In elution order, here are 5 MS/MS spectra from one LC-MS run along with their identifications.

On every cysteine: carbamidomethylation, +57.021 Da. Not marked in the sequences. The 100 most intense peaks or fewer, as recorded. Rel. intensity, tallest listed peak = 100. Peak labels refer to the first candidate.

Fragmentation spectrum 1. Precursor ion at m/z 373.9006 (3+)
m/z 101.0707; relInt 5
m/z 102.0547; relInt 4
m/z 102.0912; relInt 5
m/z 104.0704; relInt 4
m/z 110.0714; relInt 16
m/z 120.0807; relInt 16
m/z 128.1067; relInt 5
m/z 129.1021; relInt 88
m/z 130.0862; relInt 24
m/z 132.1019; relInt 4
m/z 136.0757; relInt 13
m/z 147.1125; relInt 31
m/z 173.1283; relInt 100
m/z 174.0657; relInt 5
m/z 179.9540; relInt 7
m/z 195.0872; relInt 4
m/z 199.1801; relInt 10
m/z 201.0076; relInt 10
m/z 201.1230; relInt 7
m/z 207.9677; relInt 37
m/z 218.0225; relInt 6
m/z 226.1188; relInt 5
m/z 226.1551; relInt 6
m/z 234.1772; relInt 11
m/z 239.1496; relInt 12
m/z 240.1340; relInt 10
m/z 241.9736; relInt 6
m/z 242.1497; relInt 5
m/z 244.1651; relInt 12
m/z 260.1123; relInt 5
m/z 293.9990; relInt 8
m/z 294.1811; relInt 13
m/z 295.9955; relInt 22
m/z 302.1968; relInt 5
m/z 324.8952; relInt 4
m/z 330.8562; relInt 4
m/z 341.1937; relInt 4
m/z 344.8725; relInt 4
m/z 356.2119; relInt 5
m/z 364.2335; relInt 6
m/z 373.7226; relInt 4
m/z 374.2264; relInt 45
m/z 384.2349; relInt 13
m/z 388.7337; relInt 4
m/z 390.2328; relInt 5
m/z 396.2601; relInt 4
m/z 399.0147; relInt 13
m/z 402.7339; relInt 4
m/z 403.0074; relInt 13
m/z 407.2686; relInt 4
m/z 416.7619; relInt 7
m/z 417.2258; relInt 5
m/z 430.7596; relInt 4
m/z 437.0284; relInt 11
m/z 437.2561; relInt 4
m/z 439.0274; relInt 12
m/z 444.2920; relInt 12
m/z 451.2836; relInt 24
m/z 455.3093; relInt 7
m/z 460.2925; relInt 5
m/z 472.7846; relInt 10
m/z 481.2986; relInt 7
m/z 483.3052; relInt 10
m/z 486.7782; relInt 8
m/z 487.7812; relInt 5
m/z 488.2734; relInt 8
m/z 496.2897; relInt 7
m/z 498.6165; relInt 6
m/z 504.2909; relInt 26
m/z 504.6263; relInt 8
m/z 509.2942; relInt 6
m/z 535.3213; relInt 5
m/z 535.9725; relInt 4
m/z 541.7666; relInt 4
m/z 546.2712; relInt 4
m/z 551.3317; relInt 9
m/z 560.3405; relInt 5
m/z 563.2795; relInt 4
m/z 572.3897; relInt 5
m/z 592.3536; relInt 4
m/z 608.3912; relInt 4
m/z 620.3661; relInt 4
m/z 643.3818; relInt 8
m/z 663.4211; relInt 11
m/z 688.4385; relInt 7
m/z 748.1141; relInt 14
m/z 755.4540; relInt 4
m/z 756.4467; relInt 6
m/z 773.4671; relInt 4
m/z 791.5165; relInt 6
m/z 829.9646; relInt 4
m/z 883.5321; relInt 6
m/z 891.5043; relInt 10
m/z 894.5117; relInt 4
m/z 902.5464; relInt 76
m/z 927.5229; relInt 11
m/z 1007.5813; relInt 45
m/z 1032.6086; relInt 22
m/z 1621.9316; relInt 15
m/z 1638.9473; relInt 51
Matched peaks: {"101.0707": "Imm-Q", "120.0807": "Imm-F", "129.1021": "y1-H2O", "130.0862": "y1-NH3", "147.1125": "y1", "173.1283": "a2", "201.1230": "b2", "294.1811": "y2", "390.2328": "y3-NH3", "396.2601": "y6 2+", "407.2686": "y3", "460.2925": "y7 2+", "535.3213": "y4", "663.4211": "y5", "791.5165": "y6", "902.5464": "y7-NH3"}
Proposed sequence: SIQKKQLFK
Estimated probability: 99%
Calculated mass: 1118.6812 Da
Intensity explained: 33%
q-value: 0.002
Neutral mass: 1118.680 Da

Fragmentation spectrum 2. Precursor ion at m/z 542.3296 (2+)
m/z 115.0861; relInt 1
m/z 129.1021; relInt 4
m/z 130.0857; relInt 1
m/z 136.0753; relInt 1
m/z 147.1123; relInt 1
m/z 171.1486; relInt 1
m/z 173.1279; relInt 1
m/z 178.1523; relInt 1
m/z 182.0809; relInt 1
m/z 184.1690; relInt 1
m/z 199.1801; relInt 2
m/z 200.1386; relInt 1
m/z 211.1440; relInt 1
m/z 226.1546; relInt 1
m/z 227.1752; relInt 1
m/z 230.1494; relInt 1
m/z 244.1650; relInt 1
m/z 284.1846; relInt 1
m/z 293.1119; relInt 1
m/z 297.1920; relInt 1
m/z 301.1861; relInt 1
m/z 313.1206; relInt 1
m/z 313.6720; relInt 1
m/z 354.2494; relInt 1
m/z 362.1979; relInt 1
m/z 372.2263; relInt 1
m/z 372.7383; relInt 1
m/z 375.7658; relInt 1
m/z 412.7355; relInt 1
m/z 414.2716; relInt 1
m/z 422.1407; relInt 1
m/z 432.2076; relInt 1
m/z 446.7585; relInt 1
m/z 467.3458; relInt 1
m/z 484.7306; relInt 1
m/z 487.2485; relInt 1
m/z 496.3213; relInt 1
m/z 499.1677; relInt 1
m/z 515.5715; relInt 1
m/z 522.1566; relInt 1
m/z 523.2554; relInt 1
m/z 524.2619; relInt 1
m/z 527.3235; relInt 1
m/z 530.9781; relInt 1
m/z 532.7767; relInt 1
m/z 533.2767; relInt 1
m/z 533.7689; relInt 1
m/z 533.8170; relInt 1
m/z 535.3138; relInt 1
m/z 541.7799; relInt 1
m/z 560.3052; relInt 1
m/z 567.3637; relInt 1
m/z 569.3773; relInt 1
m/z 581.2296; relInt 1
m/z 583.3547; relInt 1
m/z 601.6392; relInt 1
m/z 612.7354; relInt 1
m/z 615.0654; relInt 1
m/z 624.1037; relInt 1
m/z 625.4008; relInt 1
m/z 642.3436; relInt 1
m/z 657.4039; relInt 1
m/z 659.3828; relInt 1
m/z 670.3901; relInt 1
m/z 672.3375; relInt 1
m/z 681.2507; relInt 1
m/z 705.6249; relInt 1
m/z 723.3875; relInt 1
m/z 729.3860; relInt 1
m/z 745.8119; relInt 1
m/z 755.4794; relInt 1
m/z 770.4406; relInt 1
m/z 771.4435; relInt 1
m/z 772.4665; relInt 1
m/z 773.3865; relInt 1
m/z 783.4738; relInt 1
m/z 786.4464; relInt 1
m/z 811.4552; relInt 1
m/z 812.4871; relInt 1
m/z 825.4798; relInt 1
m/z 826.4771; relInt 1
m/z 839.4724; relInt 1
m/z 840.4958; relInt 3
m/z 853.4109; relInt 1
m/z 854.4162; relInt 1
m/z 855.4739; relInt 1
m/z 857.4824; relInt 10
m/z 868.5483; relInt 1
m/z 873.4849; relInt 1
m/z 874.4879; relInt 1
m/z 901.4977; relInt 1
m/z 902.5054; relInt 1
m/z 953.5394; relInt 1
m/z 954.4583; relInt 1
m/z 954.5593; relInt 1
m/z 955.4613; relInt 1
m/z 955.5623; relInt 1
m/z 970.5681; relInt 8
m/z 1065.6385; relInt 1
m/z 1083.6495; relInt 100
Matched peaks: {"129.1021": "y1-H2O", "130.0857": "y1-NH3", "147.1123": "y1", "199.1801": "a2", "226.1546": "y2-H2O", "227.1752": "b2", "244.1650": "y2", "301.1861": "y3", "414.2716": "y4", "533.8170": "p-NH3 2+", "583.3547": "b5", "657.4039": "y6", "670.3901": "b6", "755.4794": "a7", "783.4738": "b7", "786.4464": "y7", "839.4724": "y8-H2O", "840.4958": "b8", "857.4824": "y8", "953.5394": "y9-NH3", "970.5681": "y9", "1083.6495": "p"}
Proposed sequence: ILAERSLGPK
Estimated probability: 90%
Calculated mass: 1082.6448 Da
Intensity explained: 86%
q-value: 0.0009
Neutral mass: 1082.645 Da

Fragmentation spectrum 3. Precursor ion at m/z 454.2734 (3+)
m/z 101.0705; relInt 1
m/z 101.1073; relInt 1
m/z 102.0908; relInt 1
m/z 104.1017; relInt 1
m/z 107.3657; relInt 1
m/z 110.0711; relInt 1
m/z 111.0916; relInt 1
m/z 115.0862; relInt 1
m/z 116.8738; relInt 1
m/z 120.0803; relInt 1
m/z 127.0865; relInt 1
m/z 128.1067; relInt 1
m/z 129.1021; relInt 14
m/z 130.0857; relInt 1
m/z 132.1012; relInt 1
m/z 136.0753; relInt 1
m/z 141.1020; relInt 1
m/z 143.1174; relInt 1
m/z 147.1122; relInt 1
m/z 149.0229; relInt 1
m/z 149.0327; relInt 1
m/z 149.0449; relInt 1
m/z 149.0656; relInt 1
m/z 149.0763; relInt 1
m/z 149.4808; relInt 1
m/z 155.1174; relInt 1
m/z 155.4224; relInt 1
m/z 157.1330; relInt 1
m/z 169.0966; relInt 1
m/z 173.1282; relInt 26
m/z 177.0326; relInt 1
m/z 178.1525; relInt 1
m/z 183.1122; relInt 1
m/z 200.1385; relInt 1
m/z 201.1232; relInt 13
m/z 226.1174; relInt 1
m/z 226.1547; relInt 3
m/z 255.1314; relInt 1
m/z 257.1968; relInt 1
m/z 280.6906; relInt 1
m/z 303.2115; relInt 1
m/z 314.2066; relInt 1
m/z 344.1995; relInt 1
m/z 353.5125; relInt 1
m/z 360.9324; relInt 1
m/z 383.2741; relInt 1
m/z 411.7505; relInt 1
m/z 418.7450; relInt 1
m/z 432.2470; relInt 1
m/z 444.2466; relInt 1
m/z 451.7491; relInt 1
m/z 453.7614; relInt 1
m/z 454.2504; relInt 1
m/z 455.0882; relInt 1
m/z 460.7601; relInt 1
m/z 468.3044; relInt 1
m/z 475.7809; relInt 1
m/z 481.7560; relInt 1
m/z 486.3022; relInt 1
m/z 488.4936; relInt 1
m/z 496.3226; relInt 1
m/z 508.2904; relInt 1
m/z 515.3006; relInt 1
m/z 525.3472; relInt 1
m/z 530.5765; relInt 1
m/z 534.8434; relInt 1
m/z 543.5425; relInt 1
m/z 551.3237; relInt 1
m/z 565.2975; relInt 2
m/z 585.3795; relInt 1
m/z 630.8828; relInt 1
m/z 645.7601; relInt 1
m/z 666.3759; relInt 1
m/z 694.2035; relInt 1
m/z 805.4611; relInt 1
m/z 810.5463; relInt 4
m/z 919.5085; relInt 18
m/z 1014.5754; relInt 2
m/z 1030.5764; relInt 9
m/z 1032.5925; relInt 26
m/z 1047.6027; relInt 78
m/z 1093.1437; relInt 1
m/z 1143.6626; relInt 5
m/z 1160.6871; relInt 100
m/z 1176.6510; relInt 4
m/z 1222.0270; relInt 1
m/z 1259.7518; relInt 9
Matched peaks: {"101.0705": "Imm-Q", "101.1073": "Imm-K", "129.1021": "y1-H2O", "130.0857": "y1-NH3", "136.0753": "Imm-Y", "147.1122": "y1", "173.1282": "a2", "183.1122": "b2-H2O", "201.1232": "b2", "226.1174": "internal PQ", "303.2115": "y2", "314.2066": "b3", "411.7505": "y6 2+", "475.7809": "y7 2+", "515.3006": "y8-H2O 2+", "805.4611": "y6-NH3", "1030.5764": "y8-NH3", "1047.6027": "y8", "1143.6626": "y9-NH3", "1160.6871": "y9", "1259.7518": "y10"}
Proposed sequence: TVLPQSIYRRK
Estimated probability: 90%
Calculated mass: 1359.7987 Da
Intensity explained: 73%
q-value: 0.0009
Neutral mass: 1359.798 Da

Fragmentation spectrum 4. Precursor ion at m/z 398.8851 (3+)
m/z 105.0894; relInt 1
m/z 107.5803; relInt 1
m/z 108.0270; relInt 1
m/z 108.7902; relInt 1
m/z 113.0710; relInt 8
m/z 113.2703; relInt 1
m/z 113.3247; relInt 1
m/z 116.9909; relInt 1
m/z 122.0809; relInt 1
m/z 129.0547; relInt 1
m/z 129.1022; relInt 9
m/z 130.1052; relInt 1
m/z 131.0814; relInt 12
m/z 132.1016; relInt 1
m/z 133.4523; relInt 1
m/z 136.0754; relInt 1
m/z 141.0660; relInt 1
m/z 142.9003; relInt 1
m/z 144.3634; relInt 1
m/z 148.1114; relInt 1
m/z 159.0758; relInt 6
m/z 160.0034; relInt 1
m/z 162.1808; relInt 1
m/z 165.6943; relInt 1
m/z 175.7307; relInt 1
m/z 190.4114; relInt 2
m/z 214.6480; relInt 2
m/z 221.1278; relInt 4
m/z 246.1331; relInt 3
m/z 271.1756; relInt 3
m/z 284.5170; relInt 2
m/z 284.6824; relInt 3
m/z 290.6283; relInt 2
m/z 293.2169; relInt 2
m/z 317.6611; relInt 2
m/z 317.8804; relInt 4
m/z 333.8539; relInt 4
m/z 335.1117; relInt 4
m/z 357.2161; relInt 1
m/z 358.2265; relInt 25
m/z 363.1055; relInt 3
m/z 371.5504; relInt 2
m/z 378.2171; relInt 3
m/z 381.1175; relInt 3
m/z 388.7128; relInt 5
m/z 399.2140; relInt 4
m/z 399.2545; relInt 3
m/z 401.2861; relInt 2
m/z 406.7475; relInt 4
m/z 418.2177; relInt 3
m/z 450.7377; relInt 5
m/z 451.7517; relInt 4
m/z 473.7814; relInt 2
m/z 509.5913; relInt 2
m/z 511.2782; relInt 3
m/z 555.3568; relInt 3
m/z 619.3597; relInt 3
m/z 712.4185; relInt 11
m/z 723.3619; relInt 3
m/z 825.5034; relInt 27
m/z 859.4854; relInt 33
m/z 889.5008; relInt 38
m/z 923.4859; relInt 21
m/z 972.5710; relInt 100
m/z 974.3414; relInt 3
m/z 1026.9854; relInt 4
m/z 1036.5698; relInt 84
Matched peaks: {"131.0814": "a2", "132.1016": "y1", "141.0660": "b2-H2O", "159.0758": "b2", "271.1756": "y2-NH3", "401.2861": "y3", "418.2177": "internal FNR", "555.3568": "y5-CH4SO", "619.3597": "y5", "825.5034": "y7-CH4SO", "889.5008": "y7", "972.5710": "y8-CH4SO", "1036.5698": "y8"}
Proposed sequence: GTFNRAM[+15.9949]LRL
Estimated probability: 98%
Calculated mass: 1193.6339 Da
Intensity explained: 57%
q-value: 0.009
Neutral mass: 1193.633 Da

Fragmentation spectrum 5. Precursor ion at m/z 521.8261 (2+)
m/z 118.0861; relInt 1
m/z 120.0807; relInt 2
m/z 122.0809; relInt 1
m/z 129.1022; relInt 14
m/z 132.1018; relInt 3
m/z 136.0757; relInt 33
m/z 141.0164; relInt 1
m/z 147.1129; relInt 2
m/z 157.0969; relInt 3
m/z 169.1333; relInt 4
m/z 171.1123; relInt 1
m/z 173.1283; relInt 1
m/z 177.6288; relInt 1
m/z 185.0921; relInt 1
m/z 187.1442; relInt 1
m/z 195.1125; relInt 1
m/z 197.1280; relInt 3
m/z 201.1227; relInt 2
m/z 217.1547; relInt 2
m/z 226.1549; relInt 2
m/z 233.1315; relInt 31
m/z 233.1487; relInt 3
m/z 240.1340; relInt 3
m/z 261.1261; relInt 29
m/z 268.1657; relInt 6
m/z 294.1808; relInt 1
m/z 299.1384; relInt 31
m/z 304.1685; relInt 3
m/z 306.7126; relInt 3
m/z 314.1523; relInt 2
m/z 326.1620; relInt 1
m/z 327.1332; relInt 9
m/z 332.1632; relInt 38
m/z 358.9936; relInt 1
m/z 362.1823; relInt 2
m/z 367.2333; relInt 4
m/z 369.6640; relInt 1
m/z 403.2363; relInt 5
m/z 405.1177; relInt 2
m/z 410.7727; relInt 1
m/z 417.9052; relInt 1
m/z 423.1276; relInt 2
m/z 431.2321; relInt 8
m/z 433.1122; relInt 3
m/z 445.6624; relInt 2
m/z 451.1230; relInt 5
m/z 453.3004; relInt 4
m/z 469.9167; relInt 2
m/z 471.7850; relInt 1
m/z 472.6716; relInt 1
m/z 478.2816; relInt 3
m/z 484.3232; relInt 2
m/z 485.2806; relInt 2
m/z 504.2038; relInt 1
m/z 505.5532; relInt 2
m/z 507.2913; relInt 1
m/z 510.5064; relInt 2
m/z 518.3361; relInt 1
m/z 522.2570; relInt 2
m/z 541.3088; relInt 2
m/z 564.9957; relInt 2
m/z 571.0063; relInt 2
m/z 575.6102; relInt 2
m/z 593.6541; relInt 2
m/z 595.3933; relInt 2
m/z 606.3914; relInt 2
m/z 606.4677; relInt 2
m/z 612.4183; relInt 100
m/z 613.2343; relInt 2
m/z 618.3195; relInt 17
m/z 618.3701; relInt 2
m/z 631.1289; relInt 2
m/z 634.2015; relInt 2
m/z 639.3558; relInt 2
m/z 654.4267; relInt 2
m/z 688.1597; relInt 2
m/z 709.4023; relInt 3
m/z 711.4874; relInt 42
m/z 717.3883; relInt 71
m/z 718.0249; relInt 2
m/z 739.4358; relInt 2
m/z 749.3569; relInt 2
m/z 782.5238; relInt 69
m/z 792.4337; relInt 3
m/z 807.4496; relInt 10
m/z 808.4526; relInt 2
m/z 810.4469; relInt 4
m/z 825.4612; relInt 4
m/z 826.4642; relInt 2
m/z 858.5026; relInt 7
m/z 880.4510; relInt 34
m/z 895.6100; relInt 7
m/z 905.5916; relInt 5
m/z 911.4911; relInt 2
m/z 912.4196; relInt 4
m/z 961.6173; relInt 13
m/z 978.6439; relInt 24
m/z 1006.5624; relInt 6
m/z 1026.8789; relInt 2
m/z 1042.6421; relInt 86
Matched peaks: {"129.1022": "y1-H2O", "147.1129": "y1", "197.1280": "b2-CH4SO", "233.1315": "a2", "261.1261": "b2", "268.1657": "b3-CH4SO", "304.1685": "a3", "306.7126": "y5 2+", "314.1523": "b3-H2O", "332.1632": "b3", "367.2333": "b4-CH4SO", "403.2363": "a4", "431.2321": "b4", "595.3933": "y5-NH3", "612.4183": "y5", "711.4874": "y6", "782.5238": "y7", "895.6100": "y8", "1042.6421": "p"}
Proposed sequence: M[+15.9949]LAVPVRLK
Estimated probability: 99%
Calculated mass: 1041.6369 Da
Intensity explained: 53%
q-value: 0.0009
Neutral mass: 1041.638 Da

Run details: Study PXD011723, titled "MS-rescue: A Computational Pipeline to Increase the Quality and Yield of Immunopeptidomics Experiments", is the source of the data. The sample is from Homo sapiens. Sample preparation did not include digestion with a protease. Acquired on Orbitrap Fusion Lumos.